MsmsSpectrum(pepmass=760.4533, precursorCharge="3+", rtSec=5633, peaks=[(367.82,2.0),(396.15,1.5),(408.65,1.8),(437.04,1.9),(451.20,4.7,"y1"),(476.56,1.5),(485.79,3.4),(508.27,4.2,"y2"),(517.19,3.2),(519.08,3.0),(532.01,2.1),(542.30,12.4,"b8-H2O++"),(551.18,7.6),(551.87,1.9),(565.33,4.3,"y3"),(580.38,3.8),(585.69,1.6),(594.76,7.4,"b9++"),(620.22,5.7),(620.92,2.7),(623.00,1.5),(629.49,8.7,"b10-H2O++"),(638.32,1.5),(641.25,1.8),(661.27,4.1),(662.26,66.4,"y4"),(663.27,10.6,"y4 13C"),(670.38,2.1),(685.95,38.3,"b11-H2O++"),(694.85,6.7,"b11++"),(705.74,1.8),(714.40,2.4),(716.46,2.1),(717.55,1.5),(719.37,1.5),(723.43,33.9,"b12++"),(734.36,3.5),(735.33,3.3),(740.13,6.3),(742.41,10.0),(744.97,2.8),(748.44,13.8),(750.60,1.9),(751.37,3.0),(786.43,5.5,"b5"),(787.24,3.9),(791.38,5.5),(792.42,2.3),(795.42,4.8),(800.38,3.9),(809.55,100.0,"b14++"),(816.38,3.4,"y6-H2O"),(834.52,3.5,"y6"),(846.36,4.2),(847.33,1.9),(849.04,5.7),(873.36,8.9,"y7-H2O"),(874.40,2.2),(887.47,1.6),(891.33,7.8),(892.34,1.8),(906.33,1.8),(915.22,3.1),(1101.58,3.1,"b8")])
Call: [+304.2071]-TIPVATTLSSLGATPGGK[+304.2071]
Est. probability: 99%
Elemental formula: C89[13C]14H177N21[15N]4O31
Calculated monoisotopic mass: 2278.3393 Da
Mass error: -0.6 ppm
Matched intensity: 67%
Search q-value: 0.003
Source protein: KAT8 regulatory NSL complex subunit 3 (KANSL3, Q9P2N6)
Protein positions: 805-822
Protein's organism: Homo sapiens
Precursor neutral mass: 2278.338 Da

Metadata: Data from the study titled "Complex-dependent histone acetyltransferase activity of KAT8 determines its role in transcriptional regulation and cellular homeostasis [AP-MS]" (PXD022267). The sample originates from Homo sapiens. Anti-FLAG M2 immunoprecipitation from THP-1 lysates, on-bead LysC/trypsin digestion, TMTpro 16-plex labelling, high-pH reversed-phase fractionation into superfractions; nanoAcquity UPLC, 50 cm EasySpray column, Orbitrap Fusion Lumos SPS-MS3. Conditions of this sample: strain: THP-1; material: cells, anti-FLAG immunoprecipitate; treatment: anti-FLAG pull-down; mixed bait: parental, FLAG-KANSL2, FLAG-KANSL3, FLAG-KAT8. Cleaved with trypsin. For these measurements the instrument was Orbitrap Fusion Lumos and fragmentation was done by CID. Fragment tolerance: 0.5 m/z.